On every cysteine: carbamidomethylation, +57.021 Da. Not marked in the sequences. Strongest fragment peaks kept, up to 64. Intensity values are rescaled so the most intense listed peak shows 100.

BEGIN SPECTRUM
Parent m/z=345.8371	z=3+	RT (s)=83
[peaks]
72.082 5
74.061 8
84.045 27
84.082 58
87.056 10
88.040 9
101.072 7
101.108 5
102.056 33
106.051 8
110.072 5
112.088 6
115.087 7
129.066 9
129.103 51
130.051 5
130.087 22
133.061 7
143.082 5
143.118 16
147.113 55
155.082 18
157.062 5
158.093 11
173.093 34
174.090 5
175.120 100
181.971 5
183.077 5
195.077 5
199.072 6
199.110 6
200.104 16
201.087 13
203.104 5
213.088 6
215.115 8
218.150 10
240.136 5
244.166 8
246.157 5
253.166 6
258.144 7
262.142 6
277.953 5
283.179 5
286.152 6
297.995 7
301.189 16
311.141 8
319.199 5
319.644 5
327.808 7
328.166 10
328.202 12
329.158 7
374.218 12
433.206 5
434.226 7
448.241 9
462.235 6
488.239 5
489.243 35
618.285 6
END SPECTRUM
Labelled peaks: 84.082 = imm(K-NH3); 147.113 = y1+; 129.103 = y1-H2O+; 102.056 = imm(E); 84.045 = imm(E-H2O); 130.087 = y1-NH3+; 301.189 = y3-H2O+; 218.150 = y2+; 88.040 = imm(D); 74.061 = y1++; 434.226 = y4+; 101.072 = imm(Q); 319.199 = y3+; 240.136 = b2-NH3+; 101.108 = a1+
First choice: KQESEDTAK
Probability: 0.95
Other candidates: -
Mods: none
Elemental formula: C41H70N12O19
Theoretical neutral mass: 1034.4880 Da
Explained intensity: 38%
Bonds covered: 4 of 8
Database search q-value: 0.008
From protein: Tyrosine-protein phosphatase non-receptor type 6 (PTPN6, P29350)
Residues the ladder does not order: K1-E5

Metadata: This sample is of Homo sapiens origin. Cleavage enzyme: trypsin. Fragmentation technique: HCD.